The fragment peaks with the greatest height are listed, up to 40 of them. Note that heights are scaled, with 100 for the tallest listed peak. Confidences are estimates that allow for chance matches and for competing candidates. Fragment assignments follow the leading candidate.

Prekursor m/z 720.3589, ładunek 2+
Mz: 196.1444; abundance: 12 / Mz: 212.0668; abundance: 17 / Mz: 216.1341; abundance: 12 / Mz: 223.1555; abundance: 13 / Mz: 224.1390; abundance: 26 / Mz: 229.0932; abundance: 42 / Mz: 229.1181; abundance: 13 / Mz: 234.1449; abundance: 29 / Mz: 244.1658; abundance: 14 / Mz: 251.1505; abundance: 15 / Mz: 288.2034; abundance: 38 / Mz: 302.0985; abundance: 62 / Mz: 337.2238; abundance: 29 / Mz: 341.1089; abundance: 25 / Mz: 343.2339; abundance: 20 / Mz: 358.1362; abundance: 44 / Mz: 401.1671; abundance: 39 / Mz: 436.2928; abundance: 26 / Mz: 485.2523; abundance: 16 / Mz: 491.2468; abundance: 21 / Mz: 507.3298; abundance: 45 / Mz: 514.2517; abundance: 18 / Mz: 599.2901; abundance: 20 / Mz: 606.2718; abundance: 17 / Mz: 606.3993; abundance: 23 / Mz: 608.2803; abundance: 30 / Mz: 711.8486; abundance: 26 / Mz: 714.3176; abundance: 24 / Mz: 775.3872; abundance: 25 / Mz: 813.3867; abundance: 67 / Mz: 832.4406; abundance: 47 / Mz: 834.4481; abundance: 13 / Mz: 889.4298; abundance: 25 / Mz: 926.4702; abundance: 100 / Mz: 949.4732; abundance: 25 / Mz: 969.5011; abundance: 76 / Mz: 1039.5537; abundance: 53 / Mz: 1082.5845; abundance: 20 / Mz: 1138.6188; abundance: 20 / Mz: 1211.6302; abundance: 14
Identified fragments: b(2)-NH3 at 212.0668, y(2)-H2O at 216.1341, b(2) at 229.0932, y(2) at 234.1449, b(3)-NH3 at 341.1089, b(3) at 358.1362, y(8)++ at 485.2523, y(4) at 491.2468, y(5) at 606.2718, b(5) at 608.2803, precursor-NH3++ at 711.8486, y(7) at 832.4406, b(7) at 834.4481, b(8) at 949.4732, y(8) at 969.5011, y(9) at 1082.5845, y(10) at 1211.6302
First choice: NNELHILDEQSK (prob. 99%)
Mods: none
Formula: C60H98N18O23
Intensity explained: 39%
Cleavages seen: 7 of 11
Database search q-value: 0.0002
Protein: ER membrane protein complex subunit 1 (EMC1, P25574)
Protein's organism: Saccharomyces cerevisiae
Stretches of unproven order: E9-Q10, S11-K12

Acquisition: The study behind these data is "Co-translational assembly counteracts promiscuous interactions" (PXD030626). Sampled organism(s): Saccharomyces cerevisiae. Recorded for this sample: material: affinity pull-down eluate. Proteolysis: trypsin. Run on Orbitrap Fusion Lumos. Fragment peaks have been charge-reduced to 1+ wherever their charge could be determined.